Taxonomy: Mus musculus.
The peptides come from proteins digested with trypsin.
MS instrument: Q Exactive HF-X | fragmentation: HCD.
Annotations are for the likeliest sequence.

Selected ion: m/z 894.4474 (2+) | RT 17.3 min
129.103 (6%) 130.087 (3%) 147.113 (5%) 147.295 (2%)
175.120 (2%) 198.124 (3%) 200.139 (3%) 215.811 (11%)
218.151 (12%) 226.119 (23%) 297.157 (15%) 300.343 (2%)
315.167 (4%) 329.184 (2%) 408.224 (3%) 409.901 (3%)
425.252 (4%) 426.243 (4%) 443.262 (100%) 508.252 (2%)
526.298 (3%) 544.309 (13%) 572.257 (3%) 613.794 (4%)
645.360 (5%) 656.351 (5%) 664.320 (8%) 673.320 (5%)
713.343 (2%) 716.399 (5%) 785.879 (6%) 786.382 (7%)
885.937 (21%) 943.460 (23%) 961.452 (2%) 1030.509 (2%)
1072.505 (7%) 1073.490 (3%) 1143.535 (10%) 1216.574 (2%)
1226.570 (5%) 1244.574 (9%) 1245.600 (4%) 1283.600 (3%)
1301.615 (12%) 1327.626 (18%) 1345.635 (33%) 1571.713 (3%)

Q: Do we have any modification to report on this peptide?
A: None.

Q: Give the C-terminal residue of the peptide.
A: Lysine, symbol K.

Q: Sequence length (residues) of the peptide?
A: Peptide length = 16 residues.

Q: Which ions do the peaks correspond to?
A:
ion	m/z
y1	147.113
y2	218.151
y4	443.262
y5	544.309
y6	645.360
y7	716.399
b5	656.351
b8	943.460
b9	1072.505
b10	1143.535
b12	1345.635
b12++	673.320
b14++	785.879
y1-H2O	129.103
y1-NH3	130.087
y2-H2O	200.139
y3-NH3	329.184
y4-H2O	425.252
y5-H2O	526.298
b11-H2O	1226.570
b11-H2O++	613.794
b12-H2O	1327.626
b12-H2O++	664.320
b13-NH3++	713.343
prec-NH3++	885.937
int(PQ-CO)	198.124
int(PQ)	226.119
int(PQA)	297.157
b14++ M+1	786.382

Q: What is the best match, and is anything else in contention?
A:
* RKQNETADEATTPQAK (prob. 99%)

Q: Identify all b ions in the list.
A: b5, b8, b9, b10, b12 and b14.

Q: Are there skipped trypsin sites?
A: The count is 2, after R1 and K2.